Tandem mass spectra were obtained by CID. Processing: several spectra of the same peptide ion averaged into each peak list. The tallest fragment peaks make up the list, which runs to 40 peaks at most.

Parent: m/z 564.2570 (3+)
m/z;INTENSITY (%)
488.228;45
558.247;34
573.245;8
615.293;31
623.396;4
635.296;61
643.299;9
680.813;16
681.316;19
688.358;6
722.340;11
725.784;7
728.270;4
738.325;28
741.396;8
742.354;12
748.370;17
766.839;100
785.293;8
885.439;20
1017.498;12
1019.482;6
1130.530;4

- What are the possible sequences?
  {"GTGDMVNMHIFPEDK": 0.99}

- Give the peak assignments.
  488.228 = y4, 558.247 = parent-H2O+++, 615.293 = y10++, 635.296 = y5, 680.813 = y11++, 681.316 = y11++ iso1, 738.325 = y12++, 748.370 = y6, 766.839 = y13++, 885.439 = y7, 1130.530 = y9

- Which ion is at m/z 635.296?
  m/z 635.296 = y5; the last 5 residues (FPEDK), charge 1+.